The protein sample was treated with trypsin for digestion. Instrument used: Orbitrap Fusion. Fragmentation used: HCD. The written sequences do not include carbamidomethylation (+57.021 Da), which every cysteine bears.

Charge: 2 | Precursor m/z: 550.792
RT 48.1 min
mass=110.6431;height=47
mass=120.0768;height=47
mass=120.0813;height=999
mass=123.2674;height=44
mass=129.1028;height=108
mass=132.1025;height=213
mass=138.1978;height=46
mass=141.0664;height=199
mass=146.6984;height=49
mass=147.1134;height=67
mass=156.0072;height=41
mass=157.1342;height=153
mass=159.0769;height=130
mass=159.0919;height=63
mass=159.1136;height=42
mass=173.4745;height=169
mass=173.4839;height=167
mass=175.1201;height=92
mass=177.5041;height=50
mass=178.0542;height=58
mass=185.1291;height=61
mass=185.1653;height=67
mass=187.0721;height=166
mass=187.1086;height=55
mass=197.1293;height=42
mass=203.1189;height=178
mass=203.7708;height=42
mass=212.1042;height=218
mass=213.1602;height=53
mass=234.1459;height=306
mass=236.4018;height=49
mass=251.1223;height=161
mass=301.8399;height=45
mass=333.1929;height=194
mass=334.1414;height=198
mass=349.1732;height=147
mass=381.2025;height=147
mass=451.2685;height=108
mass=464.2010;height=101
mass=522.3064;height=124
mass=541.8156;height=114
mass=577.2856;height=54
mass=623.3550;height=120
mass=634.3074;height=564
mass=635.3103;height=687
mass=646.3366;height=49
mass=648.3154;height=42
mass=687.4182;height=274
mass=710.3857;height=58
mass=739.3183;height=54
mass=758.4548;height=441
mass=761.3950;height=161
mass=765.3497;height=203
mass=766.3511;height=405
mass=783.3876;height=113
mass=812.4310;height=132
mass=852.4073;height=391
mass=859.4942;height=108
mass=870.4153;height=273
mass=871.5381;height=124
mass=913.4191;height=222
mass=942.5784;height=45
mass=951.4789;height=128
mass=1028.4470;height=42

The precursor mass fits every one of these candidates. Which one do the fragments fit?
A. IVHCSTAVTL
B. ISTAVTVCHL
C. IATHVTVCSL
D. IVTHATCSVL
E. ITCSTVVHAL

D, sequence IVTHATCSVL. Matched b and y ions per candidate: 2 for A, 1 for B, 4 for C, 7 for D and 2 for E.

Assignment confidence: firm
What each peak is:
- 132.1025: y1
- 185.1653: a2
- 213.1602: b2
- 451.2685: b4
- 522.3064: b5
- 623.3550: b6
- 783.3876: b7
- 852.4073: b8-H2O
- 870.4153: b8
- 951.4789: b9-H2O